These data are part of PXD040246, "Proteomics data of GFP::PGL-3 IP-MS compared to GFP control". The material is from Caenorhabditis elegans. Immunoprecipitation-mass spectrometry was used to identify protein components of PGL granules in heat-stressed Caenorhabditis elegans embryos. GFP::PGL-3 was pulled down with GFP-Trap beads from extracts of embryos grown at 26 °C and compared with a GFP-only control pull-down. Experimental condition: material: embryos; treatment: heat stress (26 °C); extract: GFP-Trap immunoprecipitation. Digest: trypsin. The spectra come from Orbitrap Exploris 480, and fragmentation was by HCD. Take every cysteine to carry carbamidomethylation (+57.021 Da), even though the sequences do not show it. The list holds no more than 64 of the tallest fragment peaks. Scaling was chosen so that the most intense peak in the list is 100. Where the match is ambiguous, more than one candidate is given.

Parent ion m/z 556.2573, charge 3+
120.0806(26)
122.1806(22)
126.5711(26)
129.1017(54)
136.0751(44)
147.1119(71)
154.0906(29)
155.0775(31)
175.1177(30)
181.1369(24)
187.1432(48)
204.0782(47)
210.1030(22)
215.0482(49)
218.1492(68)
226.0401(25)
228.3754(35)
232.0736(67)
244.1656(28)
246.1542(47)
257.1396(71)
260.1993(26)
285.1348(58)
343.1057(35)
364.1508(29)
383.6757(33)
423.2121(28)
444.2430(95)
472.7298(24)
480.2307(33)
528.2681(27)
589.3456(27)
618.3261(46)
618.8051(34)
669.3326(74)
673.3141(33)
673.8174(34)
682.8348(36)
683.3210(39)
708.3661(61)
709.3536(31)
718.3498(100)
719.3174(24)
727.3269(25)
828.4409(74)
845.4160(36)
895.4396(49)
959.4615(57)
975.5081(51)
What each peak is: 175.12 -> y1 +R, 246.15 -> y2 +A, 708.37 -> y6, 845.42 -> y7 +H, 423.21 -> y7++, 959.46 -> y8 +N, 480.23 -> y8++, 682.83 -> y11++ +EYL, 718.35 -> y12++ +A, 232.07 -> b2 +AC, 528.27 -> y9-NH3++, 673.82 -> y11-H2O++, 709.35 -> y12-H2O++, 204.08 -> a2, 120.08 -> imm. F, 136.08 -> imm. Y
Best hit: ACAEYLNHSFVEAR
Posterior probability: 0.99
Could also be: none close
Elemental formula: C72H107N21O23S
Theoretical neutral mass: 1665.7569 Da
Explained intensity: 34%
Backbone bonds with an ion: 7 of 13
From protein: Integrator complex subunit 1 RPB2-binding domain-containing protein (ints-1, O01483)
Precursor neutral mass: 1665.750 Da
Order not shown by the fragments: A1-C2, E4-L6, S9-E12